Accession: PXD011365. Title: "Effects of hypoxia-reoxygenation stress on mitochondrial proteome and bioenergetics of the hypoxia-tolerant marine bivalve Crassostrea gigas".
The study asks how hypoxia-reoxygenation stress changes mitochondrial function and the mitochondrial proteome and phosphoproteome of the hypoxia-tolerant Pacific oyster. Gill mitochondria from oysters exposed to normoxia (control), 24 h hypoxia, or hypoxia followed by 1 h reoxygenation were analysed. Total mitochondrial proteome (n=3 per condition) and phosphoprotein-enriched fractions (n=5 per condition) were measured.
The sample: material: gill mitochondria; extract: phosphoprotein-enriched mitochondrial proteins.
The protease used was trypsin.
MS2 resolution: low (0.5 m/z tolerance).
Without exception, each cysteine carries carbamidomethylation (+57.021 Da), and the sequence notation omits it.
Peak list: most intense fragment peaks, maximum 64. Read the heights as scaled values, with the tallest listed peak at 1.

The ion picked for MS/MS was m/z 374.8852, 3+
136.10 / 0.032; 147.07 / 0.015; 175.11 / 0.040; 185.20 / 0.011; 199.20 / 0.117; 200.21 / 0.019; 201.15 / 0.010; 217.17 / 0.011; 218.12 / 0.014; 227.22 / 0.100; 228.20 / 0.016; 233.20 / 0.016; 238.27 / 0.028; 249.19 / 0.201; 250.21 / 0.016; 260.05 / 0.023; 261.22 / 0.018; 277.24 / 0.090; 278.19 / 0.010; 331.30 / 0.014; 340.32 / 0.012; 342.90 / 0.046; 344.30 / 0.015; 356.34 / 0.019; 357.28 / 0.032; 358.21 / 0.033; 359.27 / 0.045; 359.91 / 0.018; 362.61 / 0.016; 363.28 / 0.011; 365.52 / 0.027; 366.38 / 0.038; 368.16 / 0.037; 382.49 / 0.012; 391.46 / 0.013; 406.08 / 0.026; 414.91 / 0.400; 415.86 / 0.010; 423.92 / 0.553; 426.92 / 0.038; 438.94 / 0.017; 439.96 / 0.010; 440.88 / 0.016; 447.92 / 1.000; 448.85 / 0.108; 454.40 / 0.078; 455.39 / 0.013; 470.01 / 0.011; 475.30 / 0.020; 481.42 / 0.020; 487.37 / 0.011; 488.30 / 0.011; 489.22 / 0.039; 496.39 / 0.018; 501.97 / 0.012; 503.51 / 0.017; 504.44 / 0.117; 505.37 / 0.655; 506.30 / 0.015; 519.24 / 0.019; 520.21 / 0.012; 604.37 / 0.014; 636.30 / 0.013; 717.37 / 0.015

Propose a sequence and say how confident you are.
LYELESLKK
How sure: very high
Other candidates: none found

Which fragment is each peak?
136.10	immonium Y
238.27	y(4)(2+)
249.19	a(2)
277.24	b(2)
368.16	b(6)(2+)
406.08	b(3)
414.91	y(7)-H2O(2+)
423.92	y(7)(2+)
475.30	y(4)
505.37	y(8)(2+)

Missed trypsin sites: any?
It contains 1, located after K8.

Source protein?
Vesicular integral-membrane protein VIP36 (CGI_10007093, K1P8G6), residues 288 to 296; it is shared, with other genes numbering 1.

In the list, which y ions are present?
y4, y7 and y8.